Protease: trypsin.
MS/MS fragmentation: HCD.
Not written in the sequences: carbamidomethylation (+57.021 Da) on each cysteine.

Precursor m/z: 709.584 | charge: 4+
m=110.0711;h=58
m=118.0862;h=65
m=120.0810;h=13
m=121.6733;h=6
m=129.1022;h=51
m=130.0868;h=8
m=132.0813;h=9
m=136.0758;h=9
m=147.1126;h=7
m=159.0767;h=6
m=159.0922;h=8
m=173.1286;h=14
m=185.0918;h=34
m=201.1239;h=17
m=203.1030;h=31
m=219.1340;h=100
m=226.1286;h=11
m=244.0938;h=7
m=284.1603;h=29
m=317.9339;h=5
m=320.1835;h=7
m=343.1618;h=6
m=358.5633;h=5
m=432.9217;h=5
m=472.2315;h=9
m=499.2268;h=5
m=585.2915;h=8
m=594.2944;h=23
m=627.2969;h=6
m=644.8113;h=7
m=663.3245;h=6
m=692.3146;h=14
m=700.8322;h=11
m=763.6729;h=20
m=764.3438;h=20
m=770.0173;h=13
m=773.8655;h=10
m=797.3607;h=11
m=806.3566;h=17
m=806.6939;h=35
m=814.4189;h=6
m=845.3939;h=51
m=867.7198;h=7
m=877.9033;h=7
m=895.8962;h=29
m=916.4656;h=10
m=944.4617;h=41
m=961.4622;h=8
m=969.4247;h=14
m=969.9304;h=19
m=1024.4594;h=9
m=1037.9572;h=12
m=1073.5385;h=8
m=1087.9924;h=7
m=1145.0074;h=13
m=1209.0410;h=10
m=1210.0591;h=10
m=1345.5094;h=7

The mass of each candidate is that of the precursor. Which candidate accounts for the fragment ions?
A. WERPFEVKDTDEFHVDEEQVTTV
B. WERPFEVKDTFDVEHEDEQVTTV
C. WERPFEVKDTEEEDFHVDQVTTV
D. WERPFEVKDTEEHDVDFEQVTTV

C, that is, WERPFEVKDTEEEDFHVDQVTTV.

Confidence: firm
Peak labels:
m/z 118.0862: y1
m/z 219.1340: y2
m/z 320.1835: y3
m/z 472.2315: b3
m/z 845.3939: b6
m/z 944.4617: b7
m/z 594.2944: b9++
m/z 644.8113: b10++
m/z 773.8655: b12++
m/z 895.8962: b14++
m/z 969.4247: b15++
m/z 1037.9572: b16++
m/z 692.3146: b16+++
m/z 1145.0074: b18++
m/z 763.6729: b18+++
m/z 1209.0410: b19++
m/z 806.3566: b19+++
m/z 201.1239: y2-H2O
m/z 585.2915: b9-H2O++
m/z 700.8322: b11-NH3++
m/z 916.4656: a7
m/z 185.0918: internal-TT-H2O
m/z 203.1030: internal-TT
m/z 244.0938: internal-DQ
m/z 343.1618: internal-VDQ
m/z 499.2268: internal-DFHV
m/z 110.0711: immonium H
m/z 120.0810: immonium F
m/z 159.0922: immonium W
m/z 806.6939: b19+++ 13C
m/z 969.9304: b15++ 13C